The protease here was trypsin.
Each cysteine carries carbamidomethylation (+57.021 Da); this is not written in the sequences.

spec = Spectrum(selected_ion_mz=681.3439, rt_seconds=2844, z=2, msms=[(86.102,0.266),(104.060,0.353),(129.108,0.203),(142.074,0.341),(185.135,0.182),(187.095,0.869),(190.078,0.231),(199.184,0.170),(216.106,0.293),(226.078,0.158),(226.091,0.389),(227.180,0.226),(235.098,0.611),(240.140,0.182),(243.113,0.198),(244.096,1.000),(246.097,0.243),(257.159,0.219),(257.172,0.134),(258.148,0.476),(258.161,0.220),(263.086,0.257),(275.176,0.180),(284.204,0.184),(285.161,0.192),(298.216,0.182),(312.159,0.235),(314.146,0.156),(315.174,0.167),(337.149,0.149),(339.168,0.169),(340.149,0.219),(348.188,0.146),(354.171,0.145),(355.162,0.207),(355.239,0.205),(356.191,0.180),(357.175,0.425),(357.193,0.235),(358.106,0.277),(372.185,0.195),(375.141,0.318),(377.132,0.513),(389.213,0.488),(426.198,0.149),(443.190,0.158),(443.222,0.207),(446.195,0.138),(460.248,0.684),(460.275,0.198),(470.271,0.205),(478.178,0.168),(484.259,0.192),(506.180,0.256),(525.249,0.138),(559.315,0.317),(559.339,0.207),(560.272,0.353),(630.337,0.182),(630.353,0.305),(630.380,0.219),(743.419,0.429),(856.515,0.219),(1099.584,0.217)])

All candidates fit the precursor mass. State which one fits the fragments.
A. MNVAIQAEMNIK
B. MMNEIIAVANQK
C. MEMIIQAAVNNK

Answer: B
Count the b and y ions that match: 1 for A, 11 for B and 0 for C.

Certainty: 0.99
Matched peaks:
- 460.248: y(4)+
- 235.098: a(2)+
- 377.132: b(3)+
- 389.213: y(3)+
- 258.148: y(2)-NH3+
- 743.419: y(7)+
- 357.175: internal NEI
- 559.315: y(5)+
- 630.353: y(6)+
- 263.086: b(2)+
- 506.180: b(4)+
- 257.159: y(2)-H2O+
- 856.515: y(8)+
- 1099.584: y(10)+
- 443.222: y(4)-NH3+
- 372.185: y(3)-NH3+
- 275.176: y(2)+
- 356.191: internal AVAN
- 339.168: internal NEI-H2O
- 478.178: a(4)+
- 314.146: internal ANQ